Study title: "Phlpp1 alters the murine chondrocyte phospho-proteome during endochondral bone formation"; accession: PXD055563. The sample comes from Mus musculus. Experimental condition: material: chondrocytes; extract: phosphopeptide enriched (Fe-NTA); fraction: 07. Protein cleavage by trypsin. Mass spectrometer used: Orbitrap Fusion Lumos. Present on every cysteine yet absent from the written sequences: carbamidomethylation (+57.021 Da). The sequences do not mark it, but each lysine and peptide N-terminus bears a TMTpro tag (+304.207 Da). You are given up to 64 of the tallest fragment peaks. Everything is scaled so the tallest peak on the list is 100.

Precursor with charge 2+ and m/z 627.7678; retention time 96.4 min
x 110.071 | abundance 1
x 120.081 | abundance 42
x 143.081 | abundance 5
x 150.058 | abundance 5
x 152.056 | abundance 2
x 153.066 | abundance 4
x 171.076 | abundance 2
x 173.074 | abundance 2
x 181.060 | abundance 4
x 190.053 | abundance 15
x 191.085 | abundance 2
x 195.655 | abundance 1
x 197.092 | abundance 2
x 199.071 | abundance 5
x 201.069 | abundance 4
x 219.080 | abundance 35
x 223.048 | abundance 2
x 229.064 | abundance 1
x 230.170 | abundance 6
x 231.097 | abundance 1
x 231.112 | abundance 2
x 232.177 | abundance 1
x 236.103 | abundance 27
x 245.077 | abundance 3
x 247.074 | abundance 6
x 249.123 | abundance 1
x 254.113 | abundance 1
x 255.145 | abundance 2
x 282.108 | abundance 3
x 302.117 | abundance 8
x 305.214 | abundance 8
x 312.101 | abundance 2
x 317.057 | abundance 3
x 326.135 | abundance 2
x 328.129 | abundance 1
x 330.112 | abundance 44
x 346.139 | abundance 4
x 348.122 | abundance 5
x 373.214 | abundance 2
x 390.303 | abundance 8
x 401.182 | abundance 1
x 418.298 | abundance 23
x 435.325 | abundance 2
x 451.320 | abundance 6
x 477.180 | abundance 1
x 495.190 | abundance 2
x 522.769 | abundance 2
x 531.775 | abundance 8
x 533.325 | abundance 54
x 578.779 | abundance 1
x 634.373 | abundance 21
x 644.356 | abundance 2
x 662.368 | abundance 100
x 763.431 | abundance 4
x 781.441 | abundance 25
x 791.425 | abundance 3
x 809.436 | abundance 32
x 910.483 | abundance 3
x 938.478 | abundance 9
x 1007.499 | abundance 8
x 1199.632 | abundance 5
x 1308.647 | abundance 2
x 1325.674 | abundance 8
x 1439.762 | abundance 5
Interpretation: IDEFES[Phospho]M
Certainty: 99%
Modified residues: phosphorylation on S6
Molecular formula: C45[13C]7H81N8[15N]2O21PS
Calculated mass: 1253.5212 Da
Precursor error: -0.1 ppm
Explained intensity: 65%
Bonds covered: 6 of 6
Order not fixed by the main ion series: none
Peak identities: 120.081 Imm-F | 150.058 y1+ | 219.080 y2-H3PO4+ | 245.077 internal DE | 305.214 intact tag | 317.057 y2+ | 348.122 y3-H3PO4+ | 390.303 a1+ | 418.298 b1+ | 495.190 y4-H3PO4+ | 533.325 b2+ | 578.779 parent-H3PO4++ | 634.373 a3+ | 644.356 b3-H2O+ | 662.368 b3+ | 781.441 a4+ | 791.425 b4-H2O+ | 809.436 b4+ | 910.483 a5+ | 938.478 b5+ | 1007.499 b6-H3PO4+